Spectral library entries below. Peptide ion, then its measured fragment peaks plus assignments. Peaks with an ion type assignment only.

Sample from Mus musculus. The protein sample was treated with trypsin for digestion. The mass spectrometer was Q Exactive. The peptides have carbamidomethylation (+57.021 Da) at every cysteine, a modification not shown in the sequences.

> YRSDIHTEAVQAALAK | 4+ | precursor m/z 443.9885
129.103:394 y1-H2O+
130.086:212 y1-NH3+
136.076:404 Imm-Y
147.113:373 y1+
157.134:72 int. AL-CO
185.128:63 int. AL
200.140:68 y2-H2O+
201.123:46 y2-NH3+
218.150:407 y2+
256.165:136 int. AAL
302.133:65 int. TEA
303.143:41 b2-NH3+
331.234:226 y3+
386.690:378 b6++
402.271:172 y4+
428.208:291 b7-H2O++
437.218:257 b7++
473.309:292 y5+
492.732:335 b8-H2O++
501.735:596 b8++
522.232:435 b4+
528.250:326 b9-H2O++
537.255:1000 b9++
584.340:191 y6-NH3+
586.791:65 b10++
635.313:201 b5+
772.376:186 b6+
Assignment confidence: 99%

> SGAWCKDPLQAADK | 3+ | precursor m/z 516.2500
117.066:156 a2+
129.103:1000 y1-H2O+
130.087:472 y1-NH3+
133.043:350 Imm-C(cam)
145.061:577 b2+
147.113:768 y1+
159.092:808 Imm-W
216.098:218 b3+
244.129:84 y2-H2O+
262.139:307 y2+
333.177:200 y3+
339.202:90 int. PLQ
404.160:152 int. CKD
404.215:398 y4+
514.261:145 y5-H2O+
532.279:355 y5+
573.287:158 y10++
742.411:355 y7+
805.335:217 b7+
Assignment confidence: 99%